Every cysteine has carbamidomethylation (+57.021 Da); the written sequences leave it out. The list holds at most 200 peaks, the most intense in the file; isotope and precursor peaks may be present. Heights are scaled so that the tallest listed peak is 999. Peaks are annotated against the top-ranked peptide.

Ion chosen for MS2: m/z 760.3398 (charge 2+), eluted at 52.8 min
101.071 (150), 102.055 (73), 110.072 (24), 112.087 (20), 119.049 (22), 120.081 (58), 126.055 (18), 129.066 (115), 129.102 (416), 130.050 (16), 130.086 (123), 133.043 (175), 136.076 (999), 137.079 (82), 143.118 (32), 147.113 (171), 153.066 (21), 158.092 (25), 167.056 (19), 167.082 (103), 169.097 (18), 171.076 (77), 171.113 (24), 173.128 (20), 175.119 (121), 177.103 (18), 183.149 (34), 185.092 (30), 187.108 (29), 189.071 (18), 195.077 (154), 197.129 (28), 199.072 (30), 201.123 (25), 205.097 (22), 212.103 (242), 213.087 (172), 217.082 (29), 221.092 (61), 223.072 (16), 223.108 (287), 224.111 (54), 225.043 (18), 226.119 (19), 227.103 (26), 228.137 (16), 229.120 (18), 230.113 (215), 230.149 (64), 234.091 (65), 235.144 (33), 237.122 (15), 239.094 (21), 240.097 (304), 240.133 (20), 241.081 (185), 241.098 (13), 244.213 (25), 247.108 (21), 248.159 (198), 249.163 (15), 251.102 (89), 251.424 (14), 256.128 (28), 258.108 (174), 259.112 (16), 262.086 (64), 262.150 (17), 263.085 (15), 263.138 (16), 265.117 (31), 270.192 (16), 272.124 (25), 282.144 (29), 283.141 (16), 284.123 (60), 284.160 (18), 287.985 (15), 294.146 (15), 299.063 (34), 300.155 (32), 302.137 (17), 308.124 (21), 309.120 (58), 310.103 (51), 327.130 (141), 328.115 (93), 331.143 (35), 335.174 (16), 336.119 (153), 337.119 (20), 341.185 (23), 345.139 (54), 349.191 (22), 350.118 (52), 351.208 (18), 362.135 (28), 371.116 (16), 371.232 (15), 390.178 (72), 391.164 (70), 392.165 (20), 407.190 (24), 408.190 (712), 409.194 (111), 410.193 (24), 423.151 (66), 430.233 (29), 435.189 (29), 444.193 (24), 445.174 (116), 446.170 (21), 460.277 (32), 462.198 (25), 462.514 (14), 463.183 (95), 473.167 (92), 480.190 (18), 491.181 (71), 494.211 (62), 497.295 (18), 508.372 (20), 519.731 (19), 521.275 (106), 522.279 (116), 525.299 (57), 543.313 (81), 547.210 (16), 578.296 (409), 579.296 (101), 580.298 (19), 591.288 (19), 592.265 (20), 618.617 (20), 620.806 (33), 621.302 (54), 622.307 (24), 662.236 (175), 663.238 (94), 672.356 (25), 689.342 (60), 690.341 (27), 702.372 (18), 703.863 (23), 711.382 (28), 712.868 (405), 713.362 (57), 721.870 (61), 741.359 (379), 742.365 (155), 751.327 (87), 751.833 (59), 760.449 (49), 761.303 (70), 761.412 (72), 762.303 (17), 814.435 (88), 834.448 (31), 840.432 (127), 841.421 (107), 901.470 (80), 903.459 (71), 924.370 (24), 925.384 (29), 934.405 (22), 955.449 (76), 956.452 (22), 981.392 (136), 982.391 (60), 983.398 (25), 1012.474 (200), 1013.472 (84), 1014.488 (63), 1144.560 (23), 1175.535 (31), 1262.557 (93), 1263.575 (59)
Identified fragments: 147.11 (y1); 248.16 (y2); 408.19 (y3); 521.28 (y4); 578.30 (y5); 741.36 (y6); 840.43 (y7); 955.45 (y8); 1012.47 (y9); 1175.54 (y10); 258.11 (b2); 345.14 (b3); 129.10 (y1-18); 130.09 (y1-17); 230.15 (y2-18); 390.18 (y3-18); 391.16 (y3-17); 240.10 (b2-18); 241.08 (b2-17); 327.13 (b3-18); 328.12 (b3-17); 491.18 (b4-17); 547.21 (b5-18); 662.24 (b6-18); 924.37 (b8-18); 981.39 (b9-18); 101.07 (a1); 230.11 (a2); 751.33 (precursor-18^2); 143.12 (internal-GI-28); 171.11 (internal-GI); 199.07 (internal-ES-18); 217.08 (internal-ES); 221.09 (internal-YG); 223.11 (internal-SY-28); 234.09 (internal-CT-28); 235.14 (internal-VY-28); 251.10 (internal-SY); 262.09 (internal-CT); 263.14 (internal-VY); 272.12 (internal-GDV); 308.12 (internal-SYG); 331.14 (internal-GIC); 336.12 (internal-YGD); 423.15 (internal-SYGD); 435.19 (internal-YGDV); 102.06 (immonium E); 133.04 (immonium C(cam)); 136.08 (immonium Y); 137.08 (immonium Y+i); 224.11 (internal-SY-28+i); 241.10 (b2-18+i); 249.16 (y2+i); 259.11 (b2+i); 337.12 (internal-YGD+i); 392.17 (y3-17+i); 409.19 (y3+i); 410.19 (y3+2i); 579.30 (y5+i); 580.30 (y5+2i); 663.24 (b6-18+i); 742.37 (y6+i); 751.83 (precursor-18^2+i); 956.45 (y8+i); 982.39 (b9-18+i); 983.40 (b9-18+2i); 1013.47 (y9+i)
Sequences that fit: {"QESYGDVYGICTK": "near certain"}
Modified residues: only the fixed ones; Monoisotopic mass: 1518.6661 Da; Mass error: -0.7 ppm; Share of listed intensity explained: 63%; Bond coverage: 11 of 12; Source protein: Plasma membrane calcium-transporting ATPase 1 (ATP2B1, P20020); Position in protein: 50-62; Taxon: Homo sapiens

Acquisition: Sample species: Homo sapiens. The experiment used HCD for fragmentation.